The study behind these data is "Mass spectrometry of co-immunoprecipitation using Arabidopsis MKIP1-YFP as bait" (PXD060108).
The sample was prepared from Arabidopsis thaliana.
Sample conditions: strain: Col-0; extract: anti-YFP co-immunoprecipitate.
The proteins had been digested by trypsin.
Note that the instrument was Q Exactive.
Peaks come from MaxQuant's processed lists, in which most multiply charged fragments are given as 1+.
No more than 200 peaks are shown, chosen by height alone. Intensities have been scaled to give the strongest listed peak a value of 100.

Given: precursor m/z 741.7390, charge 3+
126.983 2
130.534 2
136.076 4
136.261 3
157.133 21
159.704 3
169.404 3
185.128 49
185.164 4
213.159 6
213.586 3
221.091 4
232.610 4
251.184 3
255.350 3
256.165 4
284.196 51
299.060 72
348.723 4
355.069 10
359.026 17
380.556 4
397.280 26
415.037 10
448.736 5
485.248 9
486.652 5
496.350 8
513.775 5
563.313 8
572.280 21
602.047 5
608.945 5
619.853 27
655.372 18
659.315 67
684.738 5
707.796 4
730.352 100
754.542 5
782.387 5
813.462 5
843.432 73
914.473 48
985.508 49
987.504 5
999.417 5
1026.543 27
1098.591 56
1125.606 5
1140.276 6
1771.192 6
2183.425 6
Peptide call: ALVIVEDTNAVLAALASSFYR
Probability correct: 0.99
Other candidates: none found
Modified residues: none
Elemental formula: C101H163N25O31
Mass error: +0.2 ppm
Cleavages seen: 13 of 20
Measured neutral mass: 2222.195 Da
Assigned peaks:
ion	m/z
y_3	485.248
y_4	572.280
y_5	659.315
y_6	730.352
y_7	843.432
y_8	914.473
y_9	985.508
y_10	1098.591
b_2	185.128
b_3	284.196
b_4	397.280
b_5	496.350
b_10	1026.543
b_11	1125.606
y_8-H2O²⁺	448.736
a_2	157.133
LV-CO internal	185.164
LV internal	213.159
LAA internal	256.165
imm(Y)	136.076